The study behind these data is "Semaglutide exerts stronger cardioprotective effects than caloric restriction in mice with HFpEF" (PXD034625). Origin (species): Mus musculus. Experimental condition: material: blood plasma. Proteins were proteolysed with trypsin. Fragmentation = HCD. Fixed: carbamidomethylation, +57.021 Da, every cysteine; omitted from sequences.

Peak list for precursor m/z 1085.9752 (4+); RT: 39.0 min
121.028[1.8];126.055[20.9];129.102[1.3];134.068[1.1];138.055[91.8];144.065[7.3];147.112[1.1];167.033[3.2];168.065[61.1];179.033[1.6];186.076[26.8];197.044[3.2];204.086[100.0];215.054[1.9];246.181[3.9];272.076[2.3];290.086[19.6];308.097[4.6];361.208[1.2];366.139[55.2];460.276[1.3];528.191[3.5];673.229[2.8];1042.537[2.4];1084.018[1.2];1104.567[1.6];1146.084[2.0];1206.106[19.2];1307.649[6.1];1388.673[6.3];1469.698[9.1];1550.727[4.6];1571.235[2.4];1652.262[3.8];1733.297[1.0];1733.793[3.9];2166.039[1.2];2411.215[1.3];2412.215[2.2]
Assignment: IN[Glycan:HexNAc5Hex5NeuGc1]VSYTGERPSSNMVIVDVK (90%)
PTMs: an N-glycan of composition HexNAc5Hex5NeuGc1 on N2
Precursor mass error: -1.2 ppm
Bond coverage: 4 of 19
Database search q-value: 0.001
From protein: Pregnancy zone protein (Pzp, Q61838)
Organism: Mus musculus
Observed mass: 4339.872 Da
Stretches of unproven order: I1-I16
Matched peaks:
m/z 129.102: y1-H2O+
m/z 138.055: HexNAc fragment oxonium
m/z 144.065: HexNAc fragment oxonium
m/z 147.112: y1+
m/z 168.065: HexNAc-2H2O oxonium
m/z 186.076: HexNAc-H2O oxonium
m/z 204.086: HexNAc oxonium
m/z 246.181: y2+
m/z 290.086: NeuGc-H2O oxonium
m/z 308.097: NeuGc oxonium
m/z 361.208: y3+
m/z 366.139: HexHexNAc oxonium
m/z 460.276: y4+
m/z 528.191: Hex2HexNAc oxonium
m/z 1104.567: Y0++
m/z 1206.106: Y1++
m/z 1307.649: Y2++
m/z 1388.673: Y3++
m/z 1469.698: Y4++
m/z 1550.727: Y5++
m/z 2411.215: Y1+
m/z 2412.215: Y1+ M+1